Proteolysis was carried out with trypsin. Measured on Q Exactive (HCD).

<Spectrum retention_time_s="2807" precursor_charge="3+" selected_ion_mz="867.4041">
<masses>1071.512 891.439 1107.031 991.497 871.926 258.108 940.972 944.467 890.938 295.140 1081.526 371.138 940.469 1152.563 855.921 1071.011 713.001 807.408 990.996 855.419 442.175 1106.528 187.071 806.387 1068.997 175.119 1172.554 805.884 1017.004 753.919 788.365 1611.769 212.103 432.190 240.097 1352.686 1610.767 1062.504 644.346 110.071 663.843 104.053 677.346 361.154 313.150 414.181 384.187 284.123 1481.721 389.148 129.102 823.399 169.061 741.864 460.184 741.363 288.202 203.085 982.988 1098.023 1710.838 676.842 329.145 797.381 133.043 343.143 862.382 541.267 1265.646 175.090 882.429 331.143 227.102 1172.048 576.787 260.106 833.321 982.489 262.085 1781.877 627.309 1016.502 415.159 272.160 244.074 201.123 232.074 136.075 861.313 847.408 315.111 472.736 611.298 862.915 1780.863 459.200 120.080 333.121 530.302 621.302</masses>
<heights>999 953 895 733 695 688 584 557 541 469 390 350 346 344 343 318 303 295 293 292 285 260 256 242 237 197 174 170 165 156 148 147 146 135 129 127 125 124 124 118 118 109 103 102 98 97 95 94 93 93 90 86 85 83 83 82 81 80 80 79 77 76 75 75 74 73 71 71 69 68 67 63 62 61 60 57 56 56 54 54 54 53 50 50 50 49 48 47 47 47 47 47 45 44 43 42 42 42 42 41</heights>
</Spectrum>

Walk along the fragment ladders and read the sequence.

The precursor's neutral mass is 2599.190 Da, given m/z 867.4041 and charge 3+.

The y series goes from the C-terminus, and its starting value is water plus a proton (19.018):
y1 175.119: +156.101 = R
y2 288.202: +113.083 = L/I
y4 530.302: +242.100 = a gap that may be N + Q (this step gives no order)
y5 644.346: +114.044 = N
y6 807.408: +163.062 = Y
y7 944.467: +137.059 = H
y8 1081.526: +137.059 = H
y9 1152.563: +71.037 = A
y10 1265.646: +113.083 = L/I
y11 1352.686: +87.040 = S
y12 1481.721: +129.035 = E
y13 1610.767: +129.046 = E
y15 1780.863: +170.096 = a gap that may be A + V, or G + L/I (this step gives no order)
From the final y ion to the whole peptide (MH+): 819.33 = unidentified residues

The b ladder begins at 1.007 (a proton) and is read from the N-terminus:
b 187.071: +186.064 = a gap that may be W, or A + D, or E + G (this step gives no order)
b 258.108: +71.037 = A
b 389.148: +131.040 = M
b 460.184: +71.036 = A

Between the cleavages of b 460.184 and y 1780.863, by the precursor mass: 360.16 = unidentified residues

So far the sequence reads [gap 186.064]AMA[gap 360.16][gap 170.096]EESLAHHYN[gap 242.100]LR, with masses in place of the unread parts. L is written for L/I.

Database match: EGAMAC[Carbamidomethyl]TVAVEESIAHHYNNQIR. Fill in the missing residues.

The gap of 186.064 is EG, calculated 186.064.
The gap of 360.16 is C[Carbamidomethyl]TV, calculated 360.147.
The gap of 170.096 is AV, calculated 170.106.
The gap of 242.100 is NQ, calculated 242.102.
Whole peptide: calculated 2599.191 Da, measured 2599.190.

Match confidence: 99%
Peak assignments: y1 (175.12), y2 (288.20), y4 (530.30), y5 (644.35), y6 (807.41), y7 (944.47), y7²⁺ (472.74), y8 (1081.53), y8²⁺ (541.27), y9 (1152.56), y9²⁺ (576.79), y10 (1265.65), y11 (1352.69), y11²⁺ (676.84), y12 (1481.72), y12²⁺ (741.36), y13 (1610.77), y13²⁺ (805.88), y14²⁺ (855.42), y15 (1780.86), y15²⁺ (890.94), y16²⁺ (940.47), y17²⁺ (991.00), y18²⁺ (1071.01), y19²⁺ (1106.53), y20²⁺ (1172.05), b2 (187.07), b3 (258.11), b4 (389.15), b5 (460.18), y15-NH3²⁺ (882.43), y17-NH3²⁺ (982.49), y18-NH3²⁺ (1062.50), y19-NH3²⁺ (1098.02), b2-H2O (169.06), b3-H2O (240.10), b4-H2O (371.14), b5-H2O (442.18), a4 (361.15), a5 (432.19), AM-CO internal (175.09), TV internal (201.12), AM internal (203.09), AC[Carbamidomethyl] internal (232.07), C[Carbamidomethyl]T-H2O internal (244.07), GAM internal (260.11), C[Carbamidomethyl]T internal (262.09), TVA internal (272.16), AC[Carbamidomethyl]T-H2O internal (315.11), GAMA internal (331.14), AC[Carbamidomethyl]T internal (333.12), M immonium (104.05), H immonium (110.07), C(cam) immonium (133.04), Y immonium (136.08), y11²⁺+i (677.35), y12²⁺+i (741.86), y13²⁺+i (806.39), y14²⁺+i (855.92), y15²⁺+i (891.44), y16²⁺+i (940.97), y17-NH3²⁺+i (982.99), y13+i (1611.77), y15+i (1781.88)